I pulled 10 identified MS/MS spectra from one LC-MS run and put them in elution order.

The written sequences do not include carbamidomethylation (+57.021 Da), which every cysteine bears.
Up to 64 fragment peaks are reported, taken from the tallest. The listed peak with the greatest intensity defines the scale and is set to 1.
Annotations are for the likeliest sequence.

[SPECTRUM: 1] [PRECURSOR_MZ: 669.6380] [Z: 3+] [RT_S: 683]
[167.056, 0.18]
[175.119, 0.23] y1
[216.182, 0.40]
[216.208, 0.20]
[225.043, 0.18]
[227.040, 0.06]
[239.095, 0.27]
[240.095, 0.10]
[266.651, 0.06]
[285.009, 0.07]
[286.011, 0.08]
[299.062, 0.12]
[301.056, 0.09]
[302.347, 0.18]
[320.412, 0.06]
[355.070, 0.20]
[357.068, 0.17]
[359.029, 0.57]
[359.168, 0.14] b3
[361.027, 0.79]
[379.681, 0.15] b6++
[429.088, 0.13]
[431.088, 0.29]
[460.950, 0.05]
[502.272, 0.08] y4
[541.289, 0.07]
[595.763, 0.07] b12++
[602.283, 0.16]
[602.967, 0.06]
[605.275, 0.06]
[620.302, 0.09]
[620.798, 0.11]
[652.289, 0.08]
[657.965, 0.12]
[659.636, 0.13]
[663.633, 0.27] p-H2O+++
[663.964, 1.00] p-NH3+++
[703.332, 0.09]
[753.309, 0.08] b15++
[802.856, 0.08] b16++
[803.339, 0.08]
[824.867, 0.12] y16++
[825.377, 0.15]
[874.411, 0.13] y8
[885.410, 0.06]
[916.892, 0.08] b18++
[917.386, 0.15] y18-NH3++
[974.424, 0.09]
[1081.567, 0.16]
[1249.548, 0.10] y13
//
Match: RSDRNEGSGSSGSNNVNNR
Confidence: very likely
Modified residues: none
Theoretical neutral mass: 2005.8910 Da
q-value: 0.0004
Neutral mass: 2005.892 Da
Stretches of unproven order: R1-D3, R4-E6, G7-S11, S13-N15

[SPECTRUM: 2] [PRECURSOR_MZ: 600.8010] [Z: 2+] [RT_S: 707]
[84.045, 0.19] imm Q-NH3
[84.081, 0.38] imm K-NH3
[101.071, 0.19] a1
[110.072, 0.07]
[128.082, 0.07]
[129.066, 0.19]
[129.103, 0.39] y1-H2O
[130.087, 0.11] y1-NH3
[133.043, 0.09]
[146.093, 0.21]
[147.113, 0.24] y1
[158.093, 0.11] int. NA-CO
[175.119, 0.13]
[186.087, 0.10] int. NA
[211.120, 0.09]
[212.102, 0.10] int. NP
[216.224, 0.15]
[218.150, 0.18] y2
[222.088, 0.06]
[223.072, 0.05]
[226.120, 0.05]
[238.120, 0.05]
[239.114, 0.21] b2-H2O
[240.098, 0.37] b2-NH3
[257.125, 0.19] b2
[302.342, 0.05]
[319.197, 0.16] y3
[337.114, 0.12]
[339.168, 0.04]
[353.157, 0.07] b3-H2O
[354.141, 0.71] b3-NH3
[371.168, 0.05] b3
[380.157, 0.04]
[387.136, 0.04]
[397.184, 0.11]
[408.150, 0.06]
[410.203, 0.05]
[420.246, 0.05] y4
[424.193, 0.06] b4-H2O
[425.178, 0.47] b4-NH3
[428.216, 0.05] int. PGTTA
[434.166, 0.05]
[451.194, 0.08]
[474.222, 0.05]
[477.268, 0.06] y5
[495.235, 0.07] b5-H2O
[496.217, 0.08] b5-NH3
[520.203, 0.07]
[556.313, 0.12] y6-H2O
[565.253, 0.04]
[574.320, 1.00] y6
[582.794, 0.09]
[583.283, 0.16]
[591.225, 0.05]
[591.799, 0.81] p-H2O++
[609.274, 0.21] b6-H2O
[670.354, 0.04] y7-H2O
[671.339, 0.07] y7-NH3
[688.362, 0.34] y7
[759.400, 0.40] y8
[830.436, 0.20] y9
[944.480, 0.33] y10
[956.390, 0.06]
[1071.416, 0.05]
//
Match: QQNAANPGTTAK
Confidence: near certain
Modified residues: none
Theoretical neutral mass: 1199.5895 Da
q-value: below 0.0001
Neutral mass: 1199.587 Da
Stretches of unproven order: none

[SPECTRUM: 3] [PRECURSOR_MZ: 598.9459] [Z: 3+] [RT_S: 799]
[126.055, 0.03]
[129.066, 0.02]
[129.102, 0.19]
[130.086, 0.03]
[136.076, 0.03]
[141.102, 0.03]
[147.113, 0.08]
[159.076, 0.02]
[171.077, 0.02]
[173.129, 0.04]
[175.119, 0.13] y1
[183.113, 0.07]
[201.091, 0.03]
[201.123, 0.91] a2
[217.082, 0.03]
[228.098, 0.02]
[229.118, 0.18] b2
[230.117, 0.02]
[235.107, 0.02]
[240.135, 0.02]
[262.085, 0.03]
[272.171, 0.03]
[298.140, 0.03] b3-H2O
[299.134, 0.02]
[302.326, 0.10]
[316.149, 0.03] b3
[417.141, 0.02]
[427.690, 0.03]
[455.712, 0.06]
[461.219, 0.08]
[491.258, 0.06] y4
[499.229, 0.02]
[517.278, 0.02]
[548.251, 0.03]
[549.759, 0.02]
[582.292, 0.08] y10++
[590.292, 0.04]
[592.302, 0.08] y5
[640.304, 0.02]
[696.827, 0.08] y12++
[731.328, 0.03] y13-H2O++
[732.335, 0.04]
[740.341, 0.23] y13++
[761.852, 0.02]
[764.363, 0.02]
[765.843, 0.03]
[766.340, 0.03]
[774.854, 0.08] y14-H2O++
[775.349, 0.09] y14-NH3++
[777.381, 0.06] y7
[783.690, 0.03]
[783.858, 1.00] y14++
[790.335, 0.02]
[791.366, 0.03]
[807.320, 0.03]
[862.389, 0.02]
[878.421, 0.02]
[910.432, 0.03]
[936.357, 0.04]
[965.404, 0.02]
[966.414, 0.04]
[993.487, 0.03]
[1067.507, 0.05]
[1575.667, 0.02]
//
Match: DLSSNDRTEGQTTNTR
Confidence: near certain
Modified residues: none
Theoretical neutral mass: 1793.8140 Da
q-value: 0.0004
Neutral mass: 1793.816 Da
Stretches of unproven order: D1-L2, N5-D6, R7-E9, G10-Q11, T13-T15

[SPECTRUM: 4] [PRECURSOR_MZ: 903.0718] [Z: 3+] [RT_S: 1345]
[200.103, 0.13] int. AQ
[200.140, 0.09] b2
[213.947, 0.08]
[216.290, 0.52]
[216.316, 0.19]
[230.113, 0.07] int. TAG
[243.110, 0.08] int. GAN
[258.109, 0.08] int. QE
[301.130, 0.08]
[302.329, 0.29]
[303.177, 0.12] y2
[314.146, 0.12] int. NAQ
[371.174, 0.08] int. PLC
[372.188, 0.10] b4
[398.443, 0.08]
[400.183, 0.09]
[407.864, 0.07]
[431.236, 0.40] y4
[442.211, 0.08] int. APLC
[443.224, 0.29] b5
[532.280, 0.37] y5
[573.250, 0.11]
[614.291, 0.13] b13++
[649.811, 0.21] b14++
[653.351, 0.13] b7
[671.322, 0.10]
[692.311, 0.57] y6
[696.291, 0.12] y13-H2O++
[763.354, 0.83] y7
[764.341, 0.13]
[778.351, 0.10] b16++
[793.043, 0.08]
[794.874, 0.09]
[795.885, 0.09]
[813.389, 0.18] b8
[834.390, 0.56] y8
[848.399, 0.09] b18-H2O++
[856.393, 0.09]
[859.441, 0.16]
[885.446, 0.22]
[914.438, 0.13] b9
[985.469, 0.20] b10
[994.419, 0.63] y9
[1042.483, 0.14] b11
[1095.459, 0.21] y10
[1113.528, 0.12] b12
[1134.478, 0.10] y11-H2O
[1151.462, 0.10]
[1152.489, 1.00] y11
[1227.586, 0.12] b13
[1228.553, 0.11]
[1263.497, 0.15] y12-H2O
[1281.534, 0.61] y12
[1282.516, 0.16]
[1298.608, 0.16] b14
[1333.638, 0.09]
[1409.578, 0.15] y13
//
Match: AKGDAPLCTAGANAQEGTCAACTGAQR
Confidence: near certain
Modified residues: only the fixed ones
Theoretical neutral mass: 2706.1908 Da
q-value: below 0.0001
Neutral mass: 2706.194 Da
Stretches of unproven order: A1-K2, G3-D4, P6-L7, G24-A25, Q26-R27

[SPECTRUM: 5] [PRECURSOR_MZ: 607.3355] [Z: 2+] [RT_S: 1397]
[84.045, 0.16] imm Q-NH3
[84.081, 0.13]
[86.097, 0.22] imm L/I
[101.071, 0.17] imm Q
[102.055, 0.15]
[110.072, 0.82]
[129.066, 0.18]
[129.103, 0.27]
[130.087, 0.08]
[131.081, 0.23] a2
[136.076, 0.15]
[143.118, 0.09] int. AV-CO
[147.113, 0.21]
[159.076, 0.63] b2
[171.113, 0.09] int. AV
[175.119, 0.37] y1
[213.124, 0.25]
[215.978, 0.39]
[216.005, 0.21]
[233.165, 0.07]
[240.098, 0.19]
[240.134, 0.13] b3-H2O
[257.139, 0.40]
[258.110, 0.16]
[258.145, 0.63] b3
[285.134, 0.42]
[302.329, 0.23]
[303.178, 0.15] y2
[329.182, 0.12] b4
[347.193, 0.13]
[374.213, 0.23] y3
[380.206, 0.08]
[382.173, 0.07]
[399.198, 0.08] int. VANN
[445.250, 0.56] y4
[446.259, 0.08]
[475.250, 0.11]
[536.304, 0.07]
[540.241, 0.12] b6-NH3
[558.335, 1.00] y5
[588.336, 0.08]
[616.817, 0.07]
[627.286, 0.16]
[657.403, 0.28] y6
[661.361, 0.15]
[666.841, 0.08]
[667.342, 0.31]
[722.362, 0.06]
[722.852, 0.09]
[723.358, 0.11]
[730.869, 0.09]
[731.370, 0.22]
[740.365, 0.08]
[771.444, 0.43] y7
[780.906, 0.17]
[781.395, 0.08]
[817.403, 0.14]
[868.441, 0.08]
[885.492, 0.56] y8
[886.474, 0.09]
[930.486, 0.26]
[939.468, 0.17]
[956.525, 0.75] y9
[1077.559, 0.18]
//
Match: SAVANNVLAAQR
Confidence: near certain
Modified residues: none
Theoretical neutral mass: 1212.6575 Da
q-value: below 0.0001
Neutral mass: 1212.656 Da
Stretches of unproven order: S1-A2
Likely also present: HFINDLQAEK, charge 2, m/z 607.81; its peaks: y1 147.11, b2 285.13, y3 347.19, y4 475.25, y5 588.34, b5 627.29, y7 817.40, y8 930.49, b8 939.47, y9 1077.56

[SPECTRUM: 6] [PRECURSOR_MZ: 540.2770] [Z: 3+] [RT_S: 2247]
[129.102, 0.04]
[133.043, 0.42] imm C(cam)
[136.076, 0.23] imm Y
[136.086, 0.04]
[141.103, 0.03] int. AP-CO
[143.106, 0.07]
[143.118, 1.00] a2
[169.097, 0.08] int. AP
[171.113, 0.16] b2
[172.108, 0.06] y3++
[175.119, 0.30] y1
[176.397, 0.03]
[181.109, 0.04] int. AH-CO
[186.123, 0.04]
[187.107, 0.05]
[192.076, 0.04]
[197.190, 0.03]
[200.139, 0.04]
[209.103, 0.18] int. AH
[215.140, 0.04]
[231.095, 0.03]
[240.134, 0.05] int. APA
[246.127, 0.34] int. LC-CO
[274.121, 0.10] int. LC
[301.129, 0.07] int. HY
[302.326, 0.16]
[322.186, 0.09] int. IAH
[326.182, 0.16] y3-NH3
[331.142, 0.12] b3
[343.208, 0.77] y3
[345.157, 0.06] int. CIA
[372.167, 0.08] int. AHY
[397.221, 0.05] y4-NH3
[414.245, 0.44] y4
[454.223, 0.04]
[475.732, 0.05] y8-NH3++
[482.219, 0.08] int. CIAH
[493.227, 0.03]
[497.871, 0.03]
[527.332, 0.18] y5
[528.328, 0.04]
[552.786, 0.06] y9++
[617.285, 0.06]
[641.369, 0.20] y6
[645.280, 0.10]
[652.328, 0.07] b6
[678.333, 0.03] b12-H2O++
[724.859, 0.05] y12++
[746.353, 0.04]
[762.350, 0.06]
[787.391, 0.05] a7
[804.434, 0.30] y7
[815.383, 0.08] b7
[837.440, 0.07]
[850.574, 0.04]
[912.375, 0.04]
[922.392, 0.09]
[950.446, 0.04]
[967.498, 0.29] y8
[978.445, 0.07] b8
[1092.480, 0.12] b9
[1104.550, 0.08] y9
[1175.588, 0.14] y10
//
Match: GLCIAHYYNLAPAR
Confidence: near certain
Modified residues: only the fixed ones
Theoretical neutral mass: 1617.8086 Da
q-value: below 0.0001
Neutral mass: 1617.809 Da
Stretches of unproven order: G1-L2, P12-A13

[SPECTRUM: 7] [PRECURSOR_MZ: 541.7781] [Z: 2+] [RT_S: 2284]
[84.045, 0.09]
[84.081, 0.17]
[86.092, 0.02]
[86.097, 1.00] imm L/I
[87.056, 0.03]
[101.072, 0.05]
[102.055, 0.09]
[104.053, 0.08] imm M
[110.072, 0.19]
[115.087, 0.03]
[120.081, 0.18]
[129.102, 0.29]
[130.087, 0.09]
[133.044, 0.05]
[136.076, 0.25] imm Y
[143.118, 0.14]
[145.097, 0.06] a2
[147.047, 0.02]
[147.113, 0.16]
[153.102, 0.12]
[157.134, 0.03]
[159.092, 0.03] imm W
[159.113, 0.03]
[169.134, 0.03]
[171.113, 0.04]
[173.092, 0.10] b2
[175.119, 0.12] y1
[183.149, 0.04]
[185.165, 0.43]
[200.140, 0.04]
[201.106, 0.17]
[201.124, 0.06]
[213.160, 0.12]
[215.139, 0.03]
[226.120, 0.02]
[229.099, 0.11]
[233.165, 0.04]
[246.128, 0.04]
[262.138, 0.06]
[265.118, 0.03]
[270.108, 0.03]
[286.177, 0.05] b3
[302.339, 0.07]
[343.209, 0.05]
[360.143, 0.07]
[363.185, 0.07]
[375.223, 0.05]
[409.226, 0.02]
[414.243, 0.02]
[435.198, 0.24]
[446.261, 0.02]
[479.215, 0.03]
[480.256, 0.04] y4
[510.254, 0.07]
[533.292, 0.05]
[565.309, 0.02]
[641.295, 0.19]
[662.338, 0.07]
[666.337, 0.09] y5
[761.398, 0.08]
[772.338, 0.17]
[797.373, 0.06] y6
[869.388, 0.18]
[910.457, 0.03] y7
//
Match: TALMWAAYR
Confidence: very likely
Modified residues: none
Theoretical neutral mass: 1081.5379 Da
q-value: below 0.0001
Neutral mass: 1081.542 Da
Stretches of unproven order: T1-A2, A6-Y8
Likely also present: LVPMMFSEK, charge 2, m/z 541.27; its peaks: y1 147.11, b2 213.16, y3 363.19, y4 510.25, y5 641.30, y6 772.34, y7 869.39

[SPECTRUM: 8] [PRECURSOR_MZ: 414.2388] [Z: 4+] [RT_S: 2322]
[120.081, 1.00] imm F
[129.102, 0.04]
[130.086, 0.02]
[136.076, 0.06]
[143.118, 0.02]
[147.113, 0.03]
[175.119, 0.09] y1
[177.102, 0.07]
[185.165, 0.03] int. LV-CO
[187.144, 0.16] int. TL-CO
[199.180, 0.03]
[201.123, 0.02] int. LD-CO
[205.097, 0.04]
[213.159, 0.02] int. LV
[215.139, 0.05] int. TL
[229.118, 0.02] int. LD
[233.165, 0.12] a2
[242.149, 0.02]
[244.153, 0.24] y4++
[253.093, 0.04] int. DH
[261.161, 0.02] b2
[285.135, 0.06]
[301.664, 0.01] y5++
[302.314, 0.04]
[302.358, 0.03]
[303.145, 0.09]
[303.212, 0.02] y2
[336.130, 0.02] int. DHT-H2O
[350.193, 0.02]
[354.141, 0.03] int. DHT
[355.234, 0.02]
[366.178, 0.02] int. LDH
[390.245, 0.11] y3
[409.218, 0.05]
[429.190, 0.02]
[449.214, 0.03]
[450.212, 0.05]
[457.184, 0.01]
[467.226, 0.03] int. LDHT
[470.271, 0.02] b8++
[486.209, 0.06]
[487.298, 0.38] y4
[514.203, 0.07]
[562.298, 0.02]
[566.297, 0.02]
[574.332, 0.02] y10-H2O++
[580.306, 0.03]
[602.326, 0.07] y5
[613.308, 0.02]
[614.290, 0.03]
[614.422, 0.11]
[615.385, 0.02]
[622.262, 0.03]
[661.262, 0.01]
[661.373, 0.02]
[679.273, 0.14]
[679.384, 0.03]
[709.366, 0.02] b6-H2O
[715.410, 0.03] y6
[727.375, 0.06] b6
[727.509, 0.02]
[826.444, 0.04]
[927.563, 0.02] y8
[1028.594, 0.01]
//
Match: IFLDHTLVLDPSKR
Confidence: near certain
Modified residues: none
Theoretical neutral mass: 1652.9250 Da
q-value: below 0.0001
Neutral mass: 1652.926 Da
Stretches of unproven order: I1-F2, L3-T6, L7-V8

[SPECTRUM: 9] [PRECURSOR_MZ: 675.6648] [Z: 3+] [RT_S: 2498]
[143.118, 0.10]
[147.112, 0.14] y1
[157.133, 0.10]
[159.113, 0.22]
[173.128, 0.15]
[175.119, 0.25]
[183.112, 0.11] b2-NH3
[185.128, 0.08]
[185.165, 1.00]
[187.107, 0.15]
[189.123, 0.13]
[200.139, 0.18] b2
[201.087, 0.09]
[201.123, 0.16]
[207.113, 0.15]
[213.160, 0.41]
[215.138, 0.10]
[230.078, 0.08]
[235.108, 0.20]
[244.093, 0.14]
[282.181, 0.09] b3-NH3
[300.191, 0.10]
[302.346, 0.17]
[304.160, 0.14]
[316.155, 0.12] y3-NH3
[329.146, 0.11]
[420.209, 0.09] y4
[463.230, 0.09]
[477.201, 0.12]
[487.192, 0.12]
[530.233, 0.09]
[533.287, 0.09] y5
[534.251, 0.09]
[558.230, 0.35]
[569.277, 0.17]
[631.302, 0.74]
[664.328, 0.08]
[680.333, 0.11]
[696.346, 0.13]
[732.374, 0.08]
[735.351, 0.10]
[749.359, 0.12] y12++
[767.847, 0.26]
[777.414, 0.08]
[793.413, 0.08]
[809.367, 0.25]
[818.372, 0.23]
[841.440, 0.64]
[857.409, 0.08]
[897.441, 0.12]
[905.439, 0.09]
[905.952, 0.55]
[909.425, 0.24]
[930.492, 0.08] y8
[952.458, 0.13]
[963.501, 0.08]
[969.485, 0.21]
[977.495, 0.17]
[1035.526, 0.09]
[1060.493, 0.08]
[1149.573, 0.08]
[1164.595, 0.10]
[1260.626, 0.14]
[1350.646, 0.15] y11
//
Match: AKVNDFPYCFHLLSGEK
Confidence: very likely
Modified residues: only the fixed ones
Theoretical neutral mass: 2023.9826 Da
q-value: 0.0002
Neutral mass: 2023.973 Da
Stretches of unproven order: A1-K2, V3-D5, P7-C9, F10-L12, S14-E16
Likely also present: VISFLDSYKQPLPTEER, charge 3, m/z 674.69; its peaks: y1 175.12, b2 213.16, b3 300.19, y2 304.16, y4 534.25, y5 631.30, y7 841.44

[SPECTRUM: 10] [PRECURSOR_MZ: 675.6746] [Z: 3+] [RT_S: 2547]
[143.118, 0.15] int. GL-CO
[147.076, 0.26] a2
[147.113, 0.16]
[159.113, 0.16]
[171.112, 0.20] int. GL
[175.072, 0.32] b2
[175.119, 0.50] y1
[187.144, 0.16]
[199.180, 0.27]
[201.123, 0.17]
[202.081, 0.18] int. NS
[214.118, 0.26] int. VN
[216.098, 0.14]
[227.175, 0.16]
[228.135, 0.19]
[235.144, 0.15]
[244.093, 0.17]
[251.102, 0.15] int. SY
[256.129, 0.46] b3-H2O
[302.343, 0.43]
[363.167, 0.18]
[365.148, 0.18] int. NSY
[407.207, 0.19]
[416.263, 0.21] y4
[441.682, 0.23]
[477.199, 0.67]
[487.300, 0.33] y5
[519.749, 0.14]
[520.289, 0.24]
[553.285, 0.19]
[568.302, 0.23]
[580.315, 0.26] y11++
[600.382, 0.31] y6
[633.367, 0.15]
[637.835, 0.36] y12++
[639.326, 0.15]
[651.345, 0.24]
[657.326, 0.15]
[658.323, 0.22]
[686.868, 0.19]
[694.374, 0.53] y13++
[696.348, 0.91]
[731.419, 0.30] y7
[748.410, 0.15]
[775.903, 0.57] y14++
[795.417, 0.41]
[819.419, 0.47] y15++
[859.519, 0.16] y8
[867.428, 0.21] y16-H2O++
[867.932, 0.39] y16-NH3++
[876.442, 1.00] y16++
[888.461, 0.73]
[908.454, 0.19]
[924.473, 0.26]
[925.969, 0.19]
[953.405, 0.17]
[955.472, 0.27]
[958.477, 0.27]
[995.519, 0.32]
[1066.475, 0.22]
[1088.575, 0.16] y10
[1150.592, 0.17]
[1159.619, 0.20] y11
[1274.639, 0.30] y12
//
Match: SSVNSYLDANDKMLAGLAR
Confidence: near certain
Modified residues: none
Theoretical neutral mass: 2023.9997 Da
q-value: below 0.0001
Neutral mass: 2024.002 Da
Stretches of unproven order: N10-D11, G16-A18

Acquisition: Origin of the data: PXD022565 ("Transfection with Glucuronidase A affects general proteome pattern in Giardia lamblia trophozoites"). The sample is from Giardia duodenalis assemblage B. Recorded for this sample: strain: WBC6; material: trophozoites; genotype: wild type (untransfected); medium: modified TYI-S-33. The protease here was trypsin. Instrument: Q Exactive HF, HCD.